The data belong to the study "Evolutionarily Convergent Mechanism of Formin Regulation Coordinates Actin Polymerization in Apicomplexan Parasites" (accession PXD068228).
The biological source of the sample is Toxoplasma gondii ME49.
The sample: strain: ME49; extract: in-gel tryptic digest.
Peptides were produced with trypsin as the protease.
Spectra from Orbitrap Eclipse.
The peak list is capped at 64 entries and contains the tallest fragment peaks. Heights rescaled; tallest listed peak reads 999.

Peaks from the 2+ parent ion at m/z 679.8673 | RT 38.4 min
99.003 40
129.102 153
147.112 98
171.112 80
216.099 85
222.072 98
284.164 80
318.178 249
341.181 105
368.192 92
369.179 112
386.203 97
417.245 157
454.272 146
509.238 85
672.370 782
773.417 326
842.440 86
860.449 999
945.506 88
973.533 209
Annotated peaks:
y1-H2O 129.10
y1 147.11
b2 171.11
int TN 216.10
y3 318.18
b4-H2O 368.19
b4-NH3 369.18
b4 386.20
y4 417.25
y7 672.37
y8 773.42
y9-H2O 842.44
y9 860.45
y10 973.53
Top hit: LGTNLSTPSAVGNK [99%]
Modifications: none
Formula: C57H99N17O21
Mass error: -0.1 ppm
Matched intensity: 85%
Bond coverage: 8 of 13
Neutral mass: 1357.720 Da
Residues the ladder does not order: L1-G2, T3-N4, P8-A10, G12-N13